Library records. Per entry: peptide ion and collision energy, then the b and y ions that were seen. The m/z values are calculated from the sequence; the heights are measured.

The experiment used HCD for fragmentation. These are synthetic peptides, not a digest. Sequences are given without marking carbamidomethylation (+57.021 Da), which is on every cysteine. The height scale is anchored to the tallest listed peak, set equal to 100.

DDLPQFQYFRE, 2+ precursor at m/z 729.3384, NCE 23
231.061;5 b2
304.162;5 y2
344.145;7 b3
451.230;4 y3
557.769;100 y8²⁺
569.257;2 b5
614.293;16 y4
655.812;2 b10²⁺
716.325;2 b6
742.352;5 y5
844.384;1 b7
889.420;6 y6
1017.479;2 y7
1114.532;16 y8

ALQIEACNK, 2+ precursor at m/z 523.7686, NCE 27
147.113;3 y1
185.128;40 b2
261.156;9 y2
311.137;3 y5²⁺
313.187;48 b3
421.186;17 y3
426.271;6 b4
431.708;23 y7²⁺
488.250;7 y8²⁺
492.223;38 y4
555.314;3 b5
621.266;70 y5
626.351;2 b6
734.350;100 y6
862.409;52 y7

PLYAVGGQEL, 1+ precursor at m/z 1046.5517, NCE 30
132.102;1 y1
211.144;31 b2
261.145;3 y2
374.207;54 b3
389.203;2 y3
445.245;100 b4
503.246;5 y5
544.313;27 b5
601.334;7 b6
602.314;10 y6
658.356;4 b7
673.352;6 y7
786.414;10 b8
836.415;3 y8
915.457;10 b9

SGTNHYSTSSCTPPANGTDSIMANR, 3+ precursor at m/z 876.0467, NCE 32
175.119;5 y1
360.199;3 y3
491.239;6 y4
497.210;6 b5
604.324;4 y5
623.796;11 y12²⁺
660.274;8 b6
672.322;100 y13²⁺
691.356;11 y6
739.304;2 b14²⁺
747.306;6 b7
806.383;8 y7
848.353;6 b8
907.430;4 y8
935.385;4 b9
964.452;15 y9
1022.417;4 b10
1078.495;13 y10
1149.532;7 y11
1182.448;3 b11
1246.584;26 y12
1283.496;9 b12
1343.637;17 y13

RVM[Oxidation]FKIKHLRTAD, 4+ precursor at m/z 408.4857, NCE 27
134.045;61 y1
202.110;14 b3²⁺
205.082;5 y2
256.177;27 b2
288.161;4 y5²⁺
352.876;10 b8³⁺
356.690;84 y6²⁺
390.571;12 b9³⁺
396.233;9 b6²⁺
403.212;29 b3
420.738;7 y7²⁺
442.604;7 b10³⁺
459.255;9 y11³⁺
460.281;22 b7²⁺
462.231;43 y4
476.287;9 b11³⁺
477.280;29 y8²⁺
499.966;20 b12³⁺
528.810;7 b8²⁺
541.327;27 y9²⁺
550.281;15 b4
575.315;100 y5
614.862;25 y10²⁺
678.376;6 b5
712.374;32 y6
791.460;7 b6
840.469;6 y7